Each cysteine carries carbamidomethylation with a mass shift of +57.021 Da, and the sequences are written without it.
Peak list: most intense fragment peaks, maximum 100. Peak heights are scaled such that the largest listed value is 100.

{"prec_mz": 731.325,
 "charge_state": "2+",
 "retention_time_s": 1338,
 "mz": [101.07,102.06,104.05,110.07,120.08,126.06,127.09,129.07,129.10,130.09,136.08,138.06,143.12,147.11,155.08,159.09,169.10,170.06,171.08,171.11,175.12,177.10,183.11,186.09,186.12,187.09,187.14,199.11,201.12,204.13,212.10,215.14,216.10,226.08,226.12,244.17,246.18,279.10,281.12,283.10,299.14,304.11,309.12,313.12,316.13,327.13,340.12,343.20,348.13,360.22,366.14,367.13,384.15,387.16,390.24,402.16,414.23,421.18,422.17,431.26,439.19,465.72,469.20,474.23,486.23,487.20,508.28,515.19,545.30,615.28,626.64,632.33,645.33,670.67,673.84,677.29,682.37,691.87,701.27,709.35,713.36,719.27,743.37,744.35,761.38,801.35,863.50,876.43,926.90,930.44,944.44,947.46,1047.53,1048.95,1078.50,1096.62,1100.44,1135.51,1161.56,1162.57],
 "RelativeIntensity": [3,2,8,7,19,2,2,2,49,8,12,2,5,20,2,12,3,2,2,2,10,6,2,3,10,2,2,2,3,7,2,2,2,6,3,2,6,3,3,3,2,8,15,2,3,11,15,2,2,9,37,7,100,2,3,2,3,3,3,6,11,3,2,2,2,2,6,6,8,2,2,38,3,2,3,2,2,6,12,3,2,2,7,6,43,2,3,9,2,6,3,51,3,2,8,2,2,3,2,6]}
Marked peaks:
b4 384.15
y8 947.46
y1-18 129.10
y7 761.38
y6 632.33
b4-18 366.14
y1 147.11
b3-18 309.12
b6 701.27
imm. W 159.09
b3 327.13
y3 360.22
y1-17 130.09
y5 545.30
y9 1078.50
imm. M 104.05
y7-18 743.37
b5 515.19
b2 226.08
y7-17 744.35
y4 431.26
y8-17 930.44
y2 246.18
imm. Q 101.07
y4-17 414.23
y8-17^2 465.72
int WE 316.13
int NA 186.09
y3-17 343.20
a5 487.20
imm. E 102.06
a3 299.14
int ESNA 402.16
y8^2 474.23
Peptide call: (-17.03)-QNTGMWESNANVK (99%)
Explained intensity: 66%; Precursor neutral mass: 1460.635 Da

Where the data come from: Material from Homo sapiens was analysed. The sample: material: extracellular vesicles from monocyte-derived macrophages. Cleavage enzyme: trypsin. Spectra were acquired by HCD fragmentation.